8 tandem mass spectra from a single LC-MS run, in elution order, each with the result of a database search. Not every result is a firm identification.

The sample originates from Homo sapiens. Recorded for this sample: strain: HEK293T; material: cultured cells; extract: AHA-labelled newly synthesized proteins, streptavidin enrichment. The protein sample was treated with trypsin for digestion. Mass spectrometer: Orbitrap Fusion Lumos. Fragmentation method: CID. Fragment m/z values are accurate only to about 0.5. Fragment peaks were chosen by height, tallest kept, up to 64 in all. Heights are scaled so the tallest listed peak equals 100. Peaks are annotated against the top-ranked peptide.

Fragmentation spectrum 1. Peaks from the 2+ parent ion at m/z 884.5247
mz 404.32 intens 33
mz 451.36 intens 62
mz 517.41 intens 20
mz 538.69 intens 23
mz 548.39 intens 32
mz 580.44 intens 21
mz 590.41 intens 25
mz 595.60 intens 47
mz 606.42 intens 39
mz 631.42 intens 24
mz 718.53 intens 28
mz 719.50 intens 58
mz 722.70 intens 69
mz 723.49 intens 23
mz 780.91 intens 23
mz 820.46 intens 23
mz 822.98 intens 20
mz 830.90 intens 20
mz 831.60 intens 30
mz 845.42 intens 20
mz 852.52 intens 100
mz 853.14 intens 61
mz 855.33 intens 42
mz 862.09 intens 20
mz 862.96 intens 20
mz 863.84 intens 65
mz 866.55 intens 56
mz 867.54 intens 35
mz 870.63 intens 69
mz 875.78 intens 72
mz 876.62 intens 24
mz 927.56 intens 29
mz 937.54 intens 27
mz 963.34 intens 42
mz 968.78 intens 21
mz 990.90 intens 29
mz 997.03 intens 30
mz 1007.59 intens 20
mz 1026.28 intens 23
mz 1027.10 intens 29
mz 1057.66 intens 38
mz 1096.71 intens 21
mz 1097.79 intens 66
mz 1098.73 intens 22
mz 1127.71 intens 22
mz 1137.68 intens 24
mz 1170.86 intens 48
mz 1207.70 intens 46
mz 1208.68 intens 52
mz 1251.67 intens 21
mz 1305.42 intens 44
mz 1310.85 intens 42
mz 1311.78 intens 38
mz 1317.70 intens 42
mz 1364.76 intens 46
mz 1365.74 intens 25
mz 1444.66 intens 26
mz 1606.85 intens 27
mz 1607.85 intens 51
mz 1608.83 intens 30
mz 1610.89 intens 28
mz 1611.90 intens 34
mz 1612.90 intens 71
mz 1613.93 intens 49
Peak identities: 404.32 -> b_1, 451.36 -> y_1, 517.41 -> b_2, 580.44 -> y_2, 631.42 -> b_3, 718.53 -> b_4, 831.60 -> b_5, 875.78 -> p-H2O++, 937.54 -> y_5, 1137.68 -> y_7, 1251.67 -> y_8, 1317.70 -> b_9, 1364.76 -> y_9, 1365.74 -> y_9 13C
What it could be:
  [TMTpro]-VLNSLTQQEK[TMTpro] (very strong, 99%)
Mass error: -2.2 ppm | Bonds covered: 7 of 9 | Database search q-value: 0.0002 | Residues whose order the peaks leave open: T6-Q8

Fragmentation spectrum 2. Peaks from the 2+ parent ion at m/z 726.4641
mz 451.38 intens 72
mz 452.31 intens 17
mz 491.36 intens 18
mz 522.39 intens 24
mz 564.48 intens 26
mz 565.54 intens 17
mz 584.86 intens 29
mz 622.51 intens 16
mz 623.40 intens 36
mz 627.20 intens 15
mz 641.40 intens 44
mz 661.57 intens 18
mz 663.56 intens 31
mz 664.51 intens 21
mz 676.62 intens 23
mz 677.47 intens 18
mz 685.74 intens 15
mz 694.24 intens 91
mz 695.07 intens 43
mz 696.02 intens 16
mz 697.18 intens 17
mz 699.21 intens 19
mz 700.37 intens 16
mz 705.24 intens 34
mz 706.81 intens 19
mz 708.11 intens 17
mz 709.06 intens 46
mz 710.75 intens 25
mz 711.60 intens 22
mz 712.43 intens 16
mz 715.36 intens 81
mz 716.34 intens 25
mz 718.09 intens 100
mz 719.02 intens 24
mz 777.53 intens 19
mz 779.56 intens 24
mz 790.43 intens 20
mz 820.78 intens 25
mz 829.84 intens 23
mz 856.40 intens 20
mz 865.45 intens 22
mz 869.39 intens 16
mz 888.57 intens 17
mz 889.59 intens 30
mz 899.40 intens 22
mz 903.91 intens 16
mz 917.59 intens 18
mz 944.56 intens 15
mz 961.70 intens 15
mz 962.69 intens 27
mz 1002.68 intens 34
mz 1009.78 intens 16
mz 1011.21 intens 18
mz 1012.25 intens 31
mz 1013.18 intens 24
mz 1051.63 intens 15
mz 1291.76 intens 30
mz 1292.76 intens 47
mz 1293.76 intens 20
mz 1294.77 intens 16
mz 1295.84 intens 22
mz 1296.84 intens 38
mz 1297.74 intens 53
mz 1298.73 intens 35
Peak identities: 451.38 -> y_1, 452.31 -> y_1 13C, 491.36 -> b_1, 564.48 -> y_2, 663.56 -> y_3, 676.62 -> b_3, 888.57 -> b_5, 961.70 -> y_6
What it could be:
  [TMTpro]-WGQIVLK[TMTpro] (strong, 90%)
Mass error: -1.4 ppm | Bonds covered: 5 of 6 | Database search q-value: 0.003 | Residues whose order the peaks leave open: G2-Q3

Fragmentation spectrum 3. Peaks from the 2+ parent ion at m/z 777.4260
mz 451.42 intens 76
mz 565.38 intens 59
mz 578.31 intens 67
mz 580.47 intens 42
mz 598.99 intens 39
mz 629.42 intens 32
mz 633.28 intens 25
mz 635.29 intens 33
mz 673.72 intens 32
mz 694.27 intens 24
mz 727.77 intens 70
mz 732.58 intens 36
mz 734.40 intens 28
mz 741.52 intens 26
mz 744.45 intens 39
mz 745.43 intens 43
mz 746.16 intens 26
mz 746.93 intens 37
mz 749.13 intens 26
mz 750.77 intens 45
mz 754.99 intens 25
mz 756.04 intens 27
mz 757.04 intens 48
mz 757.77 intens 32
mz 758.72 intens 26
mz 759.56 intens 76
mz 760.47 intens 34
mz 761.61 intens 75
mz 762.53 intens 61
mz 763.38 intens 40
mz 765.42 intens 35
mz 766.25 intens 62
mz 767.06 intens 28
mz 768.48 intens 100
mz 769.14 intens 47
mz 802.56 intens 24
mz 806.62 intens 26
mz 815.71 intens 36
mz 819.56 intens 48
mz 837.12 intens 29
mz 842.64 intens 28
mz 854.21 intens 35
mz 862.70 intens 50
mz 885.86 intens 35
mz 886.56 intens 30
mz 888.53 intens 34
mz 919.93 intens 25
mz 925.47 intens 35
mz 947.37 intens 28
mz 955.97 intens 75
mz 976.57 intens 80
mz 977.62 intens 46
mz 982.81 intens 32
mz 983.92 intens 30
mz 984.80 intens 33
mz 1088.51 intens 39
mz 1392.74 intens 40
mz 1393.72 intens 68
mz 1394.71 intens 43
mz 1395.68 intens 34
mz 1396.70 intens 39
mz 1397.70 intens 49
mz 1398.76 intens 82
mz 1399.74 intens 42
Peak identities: 578.31 -> b_3, 629.42 -> y_5, 741.52 -> y_6-NH3, 768.48 -> p-H2O++, 925.47 -> b_6, 976.57 -> y_8, 977.62 -> y_8 13C
What it could be:
  [TMTpro]-SADFAELEVLR (strong, 90%)
Mass error: -3.0 ppm | Bonds covered: 2 of 10 | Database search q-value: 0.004 | Residues whose order the peaks leave open: S1-D3, F4-E6, L7-R11

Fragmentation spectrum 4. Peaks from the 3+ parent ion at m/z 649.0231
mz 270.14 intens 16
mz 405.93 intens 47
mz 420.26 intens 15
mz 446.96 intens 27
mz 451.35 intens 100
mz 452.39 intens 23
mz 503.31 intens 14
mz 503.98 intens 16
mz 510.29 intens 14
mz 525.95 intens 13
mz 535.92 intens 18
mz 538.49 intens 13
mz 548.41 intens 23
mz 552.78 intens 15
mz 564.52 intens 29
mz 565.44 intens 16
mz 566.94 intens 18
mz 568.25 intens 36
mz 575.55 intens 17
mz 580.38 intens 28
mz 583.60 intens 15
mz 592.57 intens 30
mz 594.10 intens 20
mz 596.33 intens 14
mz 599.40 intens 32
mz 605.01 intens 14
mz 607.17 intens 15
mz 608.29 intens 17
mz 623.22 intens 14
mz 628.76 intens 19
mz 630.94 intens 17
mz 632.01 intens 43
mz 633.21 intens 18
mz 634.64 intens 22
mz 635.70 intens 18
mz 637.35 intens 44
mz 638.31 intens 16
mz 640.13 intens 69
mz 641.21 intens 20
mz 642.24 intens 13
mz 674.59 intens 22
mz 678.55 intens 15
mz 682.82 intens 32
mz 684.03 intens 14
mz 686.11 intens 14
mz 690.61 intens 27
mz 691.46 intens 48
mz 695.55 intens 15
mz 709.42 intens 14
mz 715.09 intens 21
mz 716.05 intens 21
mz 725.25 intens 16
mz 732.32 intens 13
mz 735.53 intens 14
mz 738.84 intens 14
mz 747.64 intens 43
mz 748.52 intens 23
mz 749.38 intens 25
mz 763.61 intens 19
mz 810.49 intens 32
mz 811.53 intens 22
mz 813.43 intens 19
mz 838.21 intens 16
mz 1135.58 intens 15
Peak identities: 451.35 -> y_1, 575.55 -> b_8++, 580.38 -> y_2, 634.64 -> y_9++, 674.59 -> b_10-H2O++, 678.55 -> b_3, 709.42 -> y_3, 735.53 -> b_4, 747.64 -> y_11++
What it could be:
  [TMTpro]-FLLGPMEGSEEK[TMTpro] (moderate, 80%)
  [TMTpro]-FIVDYFFEEK[TMTpro] (very weak, 15%)
The evidence is split between these peptides.

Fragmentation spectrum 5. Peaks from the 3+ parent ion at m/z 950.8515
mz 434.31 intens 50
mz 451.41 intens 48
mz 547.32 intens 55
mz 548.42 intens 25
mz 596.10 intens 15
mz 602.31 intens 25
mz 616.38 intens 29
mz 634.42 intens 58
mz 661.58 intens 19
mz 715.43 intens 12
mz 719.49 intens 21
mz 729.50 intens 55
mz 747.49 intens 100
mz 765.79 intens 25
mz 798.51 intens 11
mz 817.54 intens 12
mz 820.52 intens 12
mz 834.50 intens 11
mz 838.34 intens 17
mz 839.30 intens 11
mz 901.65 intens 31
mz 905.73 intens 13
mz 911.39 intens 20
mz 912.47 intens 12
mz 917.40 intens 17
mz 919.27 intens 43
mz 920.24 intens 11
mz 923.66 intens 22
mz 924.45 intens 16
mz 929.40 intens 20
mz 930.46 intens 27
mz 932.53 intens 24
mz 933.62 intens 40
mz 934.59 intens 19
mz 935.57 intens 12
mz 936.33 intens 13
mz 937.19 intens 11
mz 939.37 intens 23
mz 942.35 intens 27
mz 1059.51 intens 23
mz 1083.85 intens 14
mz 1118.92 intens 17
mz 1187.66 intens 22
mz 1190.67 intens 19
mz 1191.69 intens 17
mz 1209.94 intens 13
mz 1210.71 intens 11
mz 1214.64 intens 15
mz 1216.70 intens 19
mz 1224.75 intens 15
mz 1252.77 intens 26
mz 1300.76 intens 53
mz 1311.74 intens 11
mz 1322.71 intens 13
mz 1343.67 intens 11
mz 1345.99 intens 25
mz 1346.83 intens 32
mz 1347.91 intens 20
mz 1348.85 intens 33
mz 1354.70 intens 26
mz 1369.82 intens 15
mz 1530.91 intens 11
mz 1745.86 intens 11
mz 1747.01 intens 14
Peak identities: 547.32 -> y_6++, 596.10 -> y_7++, 661.58 -> b_9++, 719.49 -> y_3-NH3, 765.79 -> y_10++, 817.54 -> b_5, 834.50 -> y_4-NH3, 932.53 -> b_6, 936.33 -> b_14++, 1190.67 -> y_7, 1191.69 -> y_7 13C, 1209.94 -> y_18++
What it could be:
  [TMTpro]-QVLATDQNFPLEPIEDEK[TMTpro]R (strong, 90%)
Mass error: -3.3 ppm | Bonds covered: 7 of 18 | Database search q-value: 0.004 | Residues whose order the peaks leave open: V2-T5, Q7-F9, P10-E12, E15-R19

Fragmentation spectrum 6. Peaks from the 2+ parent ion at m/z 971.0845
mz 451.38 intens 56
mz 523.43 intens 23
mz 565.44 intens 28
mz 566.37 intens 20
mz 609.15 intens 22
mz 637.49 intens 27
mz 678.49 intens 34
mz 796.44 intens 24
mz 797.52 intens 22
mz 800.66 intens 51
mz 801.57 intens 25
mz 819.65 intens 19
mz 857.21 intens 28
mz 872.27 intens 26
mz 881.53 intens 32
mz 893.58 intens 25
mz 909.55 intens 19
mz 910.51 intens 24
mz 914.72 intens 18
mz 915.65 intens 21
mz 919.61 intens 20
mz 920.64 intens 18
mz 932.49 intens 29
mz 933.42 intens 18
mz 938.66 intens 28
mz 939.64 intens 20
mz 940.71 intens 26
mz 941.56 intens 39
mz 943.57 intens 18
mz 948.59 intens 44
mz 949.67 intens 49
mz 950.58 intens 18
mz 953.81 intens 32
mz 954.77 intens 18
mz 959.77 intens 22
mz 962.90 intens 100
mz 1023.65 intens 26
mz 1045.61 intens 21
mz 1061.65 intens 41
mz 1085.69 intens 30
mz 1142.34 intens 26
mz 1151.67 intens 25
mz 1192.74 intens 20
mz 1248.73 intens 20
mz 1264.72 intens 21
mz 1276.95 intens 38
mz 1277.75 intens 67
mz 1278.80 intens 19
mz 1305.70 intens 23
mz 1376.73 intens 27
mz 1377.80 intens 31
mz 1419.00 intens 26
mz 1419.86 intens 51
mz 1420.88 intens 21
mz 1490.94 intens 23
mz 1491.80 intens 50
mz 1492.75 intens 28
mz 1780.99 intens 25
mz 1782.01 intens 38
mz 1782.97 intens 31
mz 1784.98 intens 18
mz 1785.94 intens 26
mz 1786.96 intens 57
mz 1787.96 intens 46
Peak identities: 451.38 -> y_1, 523.43 -> b_2, 565.44 -> y_2, 678.49 -> y_3, 796.44 -> b_5, 909.55 -> b_6, 919.61 -> y_5, 1376.73 -> b_10, 1419.00 -> y_10, 1490.94 -> b_11
What it could be:
  [TMTpro]-FATGDIIQIINK[TMTpro] (strong, 90%)
Mass error: -2.4 ppm | Bonds covered: 7 of 11 | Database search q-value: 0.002 | Residues whose order the peaks leave open: F1-A2, T3-D5, Q8-I9

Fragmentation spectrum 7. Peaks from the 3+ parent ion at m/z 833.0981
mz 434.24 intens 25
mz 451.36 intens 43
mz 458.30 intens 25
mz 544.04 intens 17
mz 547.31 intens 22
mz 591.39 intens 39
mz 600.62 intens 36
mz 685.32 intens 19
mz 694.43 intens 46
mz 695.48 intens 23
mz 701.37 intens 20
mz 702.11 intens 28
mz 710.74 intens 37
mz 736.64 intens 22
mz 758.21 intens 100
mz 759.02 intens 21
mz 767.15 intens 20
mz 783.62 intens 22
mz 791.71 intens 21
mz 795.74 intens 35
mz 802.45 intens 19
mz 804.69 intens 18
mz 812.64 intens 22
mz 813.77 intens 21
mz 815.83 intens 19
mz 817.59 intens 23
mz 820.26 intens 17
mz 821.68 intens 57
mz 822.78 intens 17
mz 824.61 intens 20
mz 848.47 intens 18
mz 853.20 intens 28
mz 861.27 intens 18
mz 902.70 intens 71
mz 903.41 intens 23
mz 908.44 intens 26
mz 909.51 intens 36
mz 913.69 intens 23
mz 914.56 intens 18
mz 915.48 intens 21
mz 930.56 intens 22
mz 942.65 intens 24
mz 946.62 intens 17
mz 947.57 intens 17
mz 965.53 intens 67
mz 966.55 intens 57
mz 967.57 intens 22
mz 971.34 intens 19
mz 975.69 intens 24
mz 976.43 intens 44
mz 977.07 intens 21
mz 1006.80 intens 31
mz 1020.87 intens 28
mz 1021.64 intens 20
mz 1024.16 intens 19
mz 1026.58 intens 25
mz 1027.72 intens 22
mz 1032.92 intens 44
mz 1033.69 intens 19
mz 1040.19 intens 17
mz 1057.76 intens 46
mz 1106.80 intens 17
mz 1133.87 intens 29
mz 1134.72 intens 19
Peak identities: 434.24 -> y_4, 547.31 -> y_5, 591.39 -> b_3, 694.43 -> y_6, 695.48 -> y_6 13C, 710.74 -> b_11++, 758.21 -> b_12-H2O++, 767.15 -> b_12++, 795.74 -> b_13++, 853.20 -> b_14++, 902.70 -> b_15++, 908.44 -> y_8, 930.56 -> b_6, 965.53 -> y_9, 976.43 -> b_16++, 1032.92 -> b_17++, 1133.87 -> b_19++
What it could be:
  [TMTpro]-SQAPLESSLDSLGDVFLDSGR (strong, 90%)
Mass error: +2.2 ppm | Bonds covered: 10 of 20 | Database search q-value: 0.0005 | Residues whose order the peaks leave open: S1-A3, P4-E6, S7-S11, D18-S19, G20-R21

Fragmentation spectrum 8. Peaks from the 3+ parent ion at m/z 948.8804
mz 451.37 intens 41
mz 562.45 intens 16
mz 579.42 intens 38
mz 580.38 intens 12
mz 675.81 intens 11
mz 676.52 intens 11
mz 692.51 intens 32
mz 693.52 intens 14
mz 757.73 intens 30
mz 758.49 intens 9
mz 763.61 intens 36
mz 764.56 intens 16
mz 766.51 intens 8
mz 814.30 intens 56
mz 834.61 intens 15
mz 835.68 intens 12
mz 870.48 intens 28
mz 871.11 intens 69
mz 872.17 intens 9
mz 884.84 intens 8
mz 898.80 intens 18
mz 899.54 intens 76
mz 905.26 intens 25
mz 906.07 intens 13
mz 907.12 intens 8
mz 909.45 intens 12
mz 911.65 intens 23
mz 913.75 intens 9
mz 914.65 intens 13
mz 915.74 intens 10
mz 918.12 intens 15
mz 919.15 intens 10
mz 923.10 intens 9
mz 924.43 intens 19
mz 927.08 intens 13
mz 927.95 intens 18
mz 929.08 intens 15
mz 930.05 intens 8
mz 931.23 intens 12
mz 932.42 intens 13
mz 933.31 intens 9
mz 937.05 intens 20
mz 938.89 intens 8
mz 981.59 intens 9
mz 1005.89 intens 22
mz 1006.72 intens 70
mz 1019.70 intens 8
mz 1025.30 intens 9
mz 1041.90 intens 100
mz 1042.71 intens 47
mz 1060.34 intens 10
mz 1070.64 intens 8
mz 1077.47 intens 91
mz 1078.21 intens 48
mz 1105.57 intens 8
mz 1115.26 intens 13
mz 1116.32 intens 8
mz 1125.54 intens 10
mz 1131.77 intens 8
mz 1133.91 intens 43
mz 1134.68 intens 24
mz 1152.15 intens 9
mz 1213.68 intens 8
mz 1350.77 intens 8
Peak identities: 451.37 -> y_1, 579.42 -> y_2, 580.38 -> y_2 13C, 675.81 -> b_10++, 692.51 -> y_3, 693.52 -> y_3 13C, 757.73 -> b_11++, 763.61 -> y_4, 764.56 -> y_4 13C, 814.30 -> b_12++, 834.61 -> y_5, 870.48 -> b_13++, 1041.90 -> b_17++, 1077.47 -> b_18++, 1133.91 -> b_19++, 1213.68 -> y_20++, 1350.77 -> b_10
What it could be:
  [TMTpro]-NTSELVSSEVYLLSALAALQK[TMTpro] (strong, 90%)
Mass error: +1.8 ppm | Bonds covered: 10 of 20 | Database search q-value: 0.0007 | Residues whose order the peaks leave open: T2-V10, S14-L16